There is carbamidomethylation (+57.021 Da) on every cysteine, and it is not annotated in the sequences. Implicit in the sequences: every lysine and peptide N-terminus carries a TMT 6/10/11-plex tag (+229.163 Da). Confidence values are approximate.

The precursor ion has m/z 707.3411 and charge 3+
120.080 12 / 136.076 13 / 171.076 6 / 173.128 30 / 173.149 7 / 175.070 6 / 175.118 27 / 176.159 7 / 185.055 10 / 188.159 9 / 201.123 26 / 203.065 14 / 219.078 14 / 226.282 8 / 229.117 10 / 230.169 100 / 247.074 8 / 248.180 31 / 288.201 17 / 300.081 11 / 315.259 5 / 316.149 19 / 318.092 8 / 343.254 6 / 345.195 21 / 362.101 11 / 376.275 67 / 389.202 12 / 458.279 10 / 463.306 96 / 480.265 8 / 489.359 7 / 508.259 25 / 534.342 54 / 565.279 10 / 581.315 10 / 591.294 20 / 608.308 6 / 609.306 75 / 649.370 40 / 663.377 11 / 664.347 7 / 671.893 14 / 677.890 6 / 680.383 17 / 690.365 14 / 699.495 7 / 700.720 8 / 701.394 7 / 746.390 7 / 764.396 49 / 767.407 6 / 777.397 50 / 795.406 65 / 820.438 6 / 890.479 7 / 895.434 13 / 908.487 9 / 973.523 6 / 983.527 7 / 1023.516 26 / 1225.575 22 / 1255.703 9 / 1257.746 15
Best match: DYTVSLDSDMDDASK (near certain)
Modified residues: only the fixed ones; Precursor mass error: -0.9 ppm; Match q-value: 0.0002; Organism: Homo sapiens; Neutral mass: 2119.001 Da; Residues whose order the peaks leave open: V4-S5, S8-D9
Fragment ions:
mz,ion
136.076,Y immonium
173.128,int TV-CO
175.070,int DS-CO
185.055,int DS-H2O
201.123,int TV
203.065,int DS
219.078,int DM-CO
229.117,int LD
230.169,whole tag
247.074,int DM
300.081,int DSD-H2O
316.149,int SLD
318.092,int DSD
345.195,b1
362.101,int DMD
376.275,y1
463.306,y2
480.265,a2
508.259,b2
534.342,y3
581.315,a3
591.294,b3-H2O
609.306,b3
649.370,y4
690.365,b4-H2O
746.390,y5-H2O
764.396,y5
767.407,a5
777.397,b5-H2O
795.406,b5
890.479,b6-H2O
895.434,y6
908.487,b6
1023.516,b7
1225.575,b9

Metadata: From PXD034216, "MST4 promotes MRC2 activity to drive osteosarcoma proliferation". Species of origin: Homo sapiens. Recorded for this sample: strain: SaOS-2; material: osteosarcoma cells; tmt mix: MST4 overexpression and empty vector control, three replicates each. The digestion used trypsin. How were the spectra acquired? On Orbitrap Fusion, using HCD.